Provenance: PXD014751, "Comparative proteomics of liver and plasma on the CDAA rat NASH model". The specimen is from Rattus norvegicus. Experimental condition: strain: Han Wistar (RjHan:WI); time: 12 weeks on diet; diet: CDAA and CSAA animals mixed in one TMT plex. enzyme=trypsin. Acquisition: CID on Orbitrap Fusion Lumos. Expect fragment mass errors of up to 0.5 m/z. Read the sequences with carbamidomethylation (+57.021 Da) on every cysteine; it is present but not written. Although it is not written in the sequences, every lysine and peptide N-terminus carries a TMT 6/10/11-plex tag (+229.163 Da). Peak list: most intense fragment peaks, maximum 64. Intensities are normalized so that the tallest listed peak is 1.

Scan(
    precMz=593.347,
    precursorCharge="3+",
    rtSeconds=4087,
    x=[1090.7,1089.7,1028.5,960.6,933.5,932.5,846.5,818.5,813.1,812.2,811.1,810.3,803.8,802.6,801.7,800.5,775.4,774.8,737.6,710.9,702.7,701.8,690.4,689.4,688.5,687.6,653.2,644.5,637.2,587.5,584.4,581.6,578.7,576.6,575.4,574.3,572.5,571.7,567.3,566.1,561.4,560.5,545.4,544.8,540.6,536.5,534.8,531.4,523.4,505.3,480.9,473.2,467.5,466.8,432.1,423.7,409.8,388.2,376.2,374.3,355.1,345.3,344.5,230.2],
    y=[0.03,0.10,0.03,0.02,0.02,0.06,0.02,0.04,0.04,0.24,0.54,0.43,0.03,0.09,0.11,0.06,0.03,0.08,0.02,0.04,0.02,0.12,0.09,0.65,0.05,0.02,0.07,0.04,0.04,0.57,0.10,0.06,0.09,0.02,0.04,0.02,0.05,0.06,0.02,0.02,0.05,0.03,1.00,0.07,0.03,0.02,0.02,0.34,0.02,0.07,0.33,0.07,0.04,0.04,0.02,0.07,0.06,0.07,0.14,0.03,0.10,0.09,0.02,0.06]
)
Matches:
1. KTSANEPSEK [very high, 99%]
Modifications: only the fixed ones; Calculated monoisotopic mass: 1777.0190 Da; Bonds covered: 7 of 9; Organism: Rattus norvegicus; Residues the ladder does not order: K1-T2, P7-S8
Fragment ions: b6++ at 545.4; y4+ at 689.4; b5++ at 480.9; y1+ at 376.2; b9++ at 701.8; b6+ at 1089.7; y4+ M+1 at 690.4; b3++ at 388.2; y2+ at 505.3; y6+ at 932.5; y5-H2O+ at 800.5; y5++ at 409.8; b2+ at 688.5; y6++ at 466.8; y5+ at 818.5; b3+ at 775.4; b5+ at 960.6; b4+ at 846.5; y3-H2O+ at 574.3; y6+ M+1 at 933.5